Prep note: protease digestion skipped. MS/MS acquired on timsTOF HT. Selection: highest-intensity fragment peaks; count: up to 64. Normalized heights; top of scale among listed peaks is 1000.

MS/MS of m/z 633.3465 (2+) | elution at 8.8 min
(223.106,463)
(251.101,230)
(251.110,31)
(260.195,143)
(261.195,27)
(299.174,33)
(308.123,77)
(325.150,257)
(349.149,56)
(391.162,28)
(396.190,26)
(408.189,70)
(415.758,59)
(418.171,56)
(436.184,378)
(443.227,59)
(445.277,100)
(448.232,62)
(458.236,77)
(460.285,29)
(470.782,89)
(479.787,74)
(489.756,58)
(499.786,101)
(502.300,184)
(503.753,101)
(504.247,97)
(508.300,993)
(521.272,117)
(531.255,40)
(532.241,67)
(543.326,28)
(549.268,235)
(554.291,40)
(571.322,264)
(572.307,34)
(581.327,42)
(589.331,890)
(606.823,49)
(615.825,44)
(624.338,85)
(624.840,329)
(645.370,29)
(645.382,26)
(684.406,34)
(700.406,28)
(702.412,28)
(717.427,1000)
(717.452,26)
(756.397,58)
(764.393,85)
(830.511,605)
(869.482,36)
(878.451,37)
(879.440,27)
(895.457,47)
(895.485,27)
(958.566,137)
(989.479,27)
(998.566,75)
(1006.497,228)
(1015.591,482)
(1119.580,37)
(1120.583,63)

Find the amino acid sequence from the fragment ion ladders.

In neutral form, the 2+ precursor at m/z 633.3465 has a mass of 1264.678 Da.

y ladder as read from the C-terminus, with water plus a proton (19.018) as the base:
y2 260.195: +241.177 = tentatively K + L/I, order unknown
y4 445.277: +185.082 = tentatively A + N, or G + Q, order unknown
y5 502.300: +57.023 = G
y6 589.331: +87.031 = S
y7 717.427: +128.096 = K
y8 830.511: +113.084 = L/I
y9 958.566: +128.055 = Q
y10 1015.591: +57.025 = G
MH+ - last y ion: 250.09 = tentatively C + F, or S + Y, order unknown

b series, read from the N-terminus, starting from a proton (1.007):
b2 251.101: +250.094 = tentatively C + F, or S + Y, order unknown
b3 308.123: +57.022 = G
b4 436.184: +128.061 = Q
b5 549.268: +113.084 = L/I
b7 764.393: +215.125 = tentatively K + S, order unknown
b? 1006.497: +242.104 = tentatively N + Q, order unknown
b? 1119.580: +113.083 = L/I
Remainder from the last b ion to MH+ minus water: 128.10 = K

The steps fix (250.094 Da)GQLKSG(185.082 Da)LK, where a mass stands for residues that they leave open. L stands for leucine or isoleucine, which have the same mass.

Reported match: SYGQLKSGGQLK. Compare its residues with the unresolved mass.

Gap 250.094 -> SY (250.095)
Gap 185.082 -> GQ (185.080)
The peptide's calculated mass is 1264.678 Da.

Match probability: 99%
Matched peaks:
223.11: a2
251.10: b2
260.20: y2
299.17: GQL internal
308.12: b3
349.15: YGQ internal
408.19: a4
415.76: y8(2+)
418.17: b4-18
436.18: b4
445.28: y4
470.78: y9-18(2+)
479.79: y9(2+)
499.79: y10-17(2+)
502.30: y5
503.75: b10(2+)
508.30: y10(2+)
521.27: a5
531.26: b5-18
532.24: b5-17
549.27: b5
571.32: y6-18
572.31: y6-17
589.33: y6
624.34: prec-18(2+)
624.84: prec-17(2+)
700.41: y7-17
717.43: y7
764.39: b7
830.51: y8
958.57: y9
989.48: b10-17
998.57: y10-17
1006.50: b10
1015.59: y10
1119.58: b11